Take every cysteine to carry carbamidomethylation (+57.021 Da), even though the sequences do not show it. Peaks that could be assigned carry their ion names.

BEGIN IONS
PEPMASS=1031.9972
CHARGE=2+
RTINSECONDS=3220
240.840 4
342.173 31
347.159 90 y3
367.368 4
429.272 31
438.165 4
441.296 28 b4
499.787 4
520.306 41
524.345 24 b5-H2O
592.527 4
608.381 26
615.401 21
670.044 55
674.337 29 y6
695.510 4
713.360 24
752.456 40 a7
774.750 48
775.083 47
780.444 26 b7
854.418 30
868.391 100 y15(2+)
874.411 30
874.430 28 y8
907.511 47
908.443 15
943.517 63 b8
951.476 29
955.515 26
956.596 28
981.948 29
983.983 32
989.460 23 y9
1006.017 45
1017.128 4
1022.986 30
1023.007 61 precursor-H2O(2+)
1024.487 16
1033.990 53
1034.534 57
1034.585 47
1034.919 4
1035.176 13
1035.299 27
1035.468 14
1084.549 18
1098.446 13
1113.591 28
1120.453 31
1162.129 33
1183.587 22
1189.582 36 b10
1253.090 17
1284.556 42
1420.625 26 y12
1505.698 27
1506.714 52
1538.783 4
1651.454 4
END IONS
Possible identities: {"TILLTTHYMDEADVLGDR": "90%"}
Mods: none
Chemical formula: C89H143N23O31S
Theoretical neutral mass: 2062.0041 Da
Error: -11.8 ppm
Intensity explained: 32%
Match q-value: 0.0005
Neutral mass: 2061.980 Da
Stretches of unproven order: T1-L3, E11-A12, D13-L15, G16-R18

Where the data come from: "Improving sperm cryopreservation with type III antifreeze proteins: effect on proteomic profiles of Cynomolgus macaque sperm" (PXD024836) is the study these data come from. The study asks how antifreeze protein III (AFP III) protects cynomolgus macaque sperm during cryopreservation. Sperm proteomes of three groups were compared: fresh sperm, sperm frozen-thawed without AFP III, and sperm frozen-thawed with 0.1 µg/ml AFP III. Conditions of this sample: organism: Macaca fascicularis; material: sperm. Cleaved with trypsin. The instrument in this experiment was timsTOF Pro.